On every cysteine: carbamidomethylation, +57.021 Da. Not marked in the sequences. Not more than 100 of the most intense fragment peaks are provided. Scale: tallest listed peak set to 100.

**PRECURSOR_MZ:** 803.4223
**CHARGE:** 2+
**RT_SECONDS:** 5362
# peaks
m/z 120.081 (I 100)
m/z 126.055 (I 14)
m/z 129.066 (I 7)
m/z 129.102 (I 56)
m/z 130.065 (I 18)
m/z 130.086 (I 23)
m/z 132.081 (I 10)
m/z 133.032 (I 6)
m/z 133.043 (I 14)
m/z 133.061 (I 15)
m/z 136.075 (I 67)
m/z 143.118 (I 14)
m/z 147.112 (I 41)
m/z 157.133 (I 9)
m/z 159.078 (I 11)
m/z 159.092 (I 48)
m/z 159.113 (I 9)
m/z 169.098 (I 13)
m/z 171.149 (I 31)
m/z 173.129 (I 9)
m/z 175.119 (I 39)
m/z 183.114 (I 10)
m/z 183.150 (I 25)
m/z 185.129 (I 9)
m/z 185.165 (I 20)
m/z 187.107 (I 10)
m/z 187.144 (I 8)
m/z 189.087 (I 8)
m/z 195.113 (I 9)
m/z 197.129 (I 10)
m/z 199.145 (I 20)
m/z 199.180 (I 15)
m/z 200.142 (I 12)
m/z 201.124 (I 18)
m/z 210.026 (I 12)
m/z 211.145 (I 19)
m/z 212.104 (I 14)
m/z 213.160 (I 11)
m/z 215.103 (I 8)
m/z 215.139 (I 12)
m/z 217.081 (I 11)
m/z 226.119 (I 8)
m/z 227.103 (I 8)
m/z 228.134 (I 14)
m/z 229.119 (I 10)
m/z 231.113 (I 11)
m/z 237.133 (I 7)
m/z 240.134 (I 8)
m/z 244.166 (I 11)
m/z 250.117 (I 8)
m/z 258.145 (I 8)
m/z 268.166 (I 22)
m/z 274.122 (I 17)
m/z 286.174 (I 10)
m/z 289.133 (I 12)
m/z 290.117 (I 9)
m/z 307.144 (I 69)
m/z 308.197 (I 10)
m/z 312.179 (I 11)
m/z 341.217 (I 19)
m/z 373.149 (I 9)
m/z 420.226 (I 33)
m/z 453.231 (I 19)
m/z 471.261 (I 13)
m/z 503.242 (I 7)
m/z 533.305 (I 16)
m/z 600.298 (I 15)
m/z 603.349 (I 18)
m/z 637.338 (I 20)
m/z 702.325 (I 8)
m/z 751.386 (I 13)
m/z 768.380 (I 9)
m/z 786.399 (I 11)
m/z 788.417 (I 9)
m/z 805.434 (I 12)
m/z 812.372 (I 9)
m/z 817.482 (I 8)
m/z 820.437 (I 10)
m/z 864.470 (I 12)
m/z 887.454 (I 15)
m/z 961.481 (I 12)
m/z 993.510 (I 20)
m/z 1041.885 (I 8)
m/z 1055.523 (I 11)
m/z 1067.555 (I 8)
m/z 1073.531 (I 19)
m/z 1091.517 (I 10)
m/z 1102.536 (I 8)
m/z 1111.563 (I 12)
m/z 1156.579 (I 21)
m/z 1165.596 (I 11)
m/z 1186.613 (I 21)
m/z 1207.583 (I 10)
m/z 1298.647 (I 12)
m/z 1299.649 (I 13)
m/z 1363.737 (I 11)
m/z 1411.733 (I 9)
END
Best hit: PPLYESVTWIICK (confidence 0.99)
Formula: C76H116N16O20S
Calculated monoisotopic mass: 1604.8273 Da
Precursor error: +1.7 ppm
Matched intensity: 35%
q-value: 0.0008
Protein match: Carbonic anhydrase 1 (CA1, P00915)
Protein positions: 202-214
Taxon: Homo sapiens
Neutral mass: 1604.830 Da
Residues the ladder does not order: S6-V7
Labelled peaks: [(147.112, "y1+"), (307.144, "y2+"), (420.226, "y3+"), (533.305, "y4+"), (820.437, "y6+"), (1298.647, "y10+"), (1411.733, "y11+"), (195.113, "b2+"), (308.197, "b3+"), (471.261, "b4+"), (600.298, "b5+"), (786.399, "b7+"), (887.454, "b8+"), (1073.531, "b9+"), (1186.613, "b10+"), (129.102, "y1-H2O+"), (130.086, "y1-NH3+"), (289.133, "y2-H2O+"), (290.117, "y2-NH3+"), (1055.523, "b9-H2O+"), (133.043, "Imm-C(cam)"), (136.075, "Imm-Y"), (159.092, "Imm-W"), (1299.649, "y10+ isotope")]

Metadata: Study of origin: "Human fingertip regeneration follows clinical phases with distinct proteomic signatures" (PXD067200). Source species: Homo sapiens. Experimental condition: material: wound fluid; clinical group: fingertip amputation wound; treatment: silicone finger cap. Proteins were proteolysed with trypsin. Instrument of acquisition: Q Exactive HF.